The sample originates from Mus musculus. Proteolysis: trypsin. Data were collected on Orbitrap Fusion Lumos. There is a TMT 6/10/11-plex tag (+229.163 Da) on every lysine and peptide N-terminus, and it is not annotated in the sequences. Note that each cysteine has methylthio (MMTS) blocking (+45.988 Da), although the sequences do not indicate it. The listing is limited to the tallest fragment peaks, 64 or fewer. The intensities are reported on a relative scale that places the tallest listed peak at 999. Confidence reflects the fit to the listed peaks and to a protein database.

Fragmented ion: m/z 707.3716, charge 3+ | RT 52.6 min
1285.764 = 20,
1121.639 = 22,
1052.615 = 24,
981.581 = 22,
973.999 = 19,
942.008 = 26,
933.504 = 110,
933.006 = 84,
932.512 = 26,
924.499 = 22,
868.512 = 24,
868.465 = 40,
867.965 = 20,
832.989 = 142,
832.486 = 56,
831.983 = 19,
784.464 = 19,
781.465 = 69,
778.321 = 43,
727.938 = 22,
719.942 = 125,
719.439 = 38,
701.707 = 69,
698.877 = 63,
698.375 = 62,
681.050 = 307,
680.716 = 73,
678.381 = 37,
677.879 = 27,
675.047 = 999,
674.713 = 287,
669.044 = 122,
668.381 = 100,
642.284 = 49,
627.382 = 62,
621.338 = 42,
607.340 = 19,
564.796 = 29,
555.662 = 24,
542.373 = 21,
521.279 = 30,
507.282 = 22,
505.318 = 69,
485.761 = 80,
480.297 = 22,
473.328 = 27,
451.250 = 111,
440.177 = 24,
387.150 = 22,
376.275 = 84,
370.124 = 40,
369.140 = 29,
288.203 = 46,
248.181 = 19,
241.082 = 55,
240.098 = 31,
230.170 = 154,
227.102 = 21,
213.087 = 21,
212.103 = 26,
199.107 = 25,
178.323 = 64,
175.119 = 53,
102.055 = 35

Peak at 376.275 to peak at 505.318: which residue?
A gap of 129.043 fits glutamate (E), residue mass 129.043.

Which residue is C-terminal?
Lysine [K].

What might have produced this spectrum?
SLAREDS(+79.97)ASLLYEK
How sure: 98%

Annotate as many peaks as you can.
102.055 = Imm-E, 230.170 = intact tag, 376.275 = y1, 451.250 = b6²⁺, 473.328 = a3, 485.761 = b7-H3PO4²⁺, 505.318 = y2, 521.279 = b8-H3PO4²⁺, 564.796 = b9-H3PO4²⁺, 621.338 = b10-H3PO4²⁺, 668.381 = y3, 674.713 = prec-H3PO4³⁺, 677.879 = b11-H3PO4²⁺, 678.381 = b11-H3PO4²⁺ iso1, 781.465 = y4, 981.581 = y6, 1052.615 = y7, 1121.639 = y8-H3PO4

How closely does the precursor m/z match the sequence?
Error -1.8 ppm vs. calculated m/z 707.3729.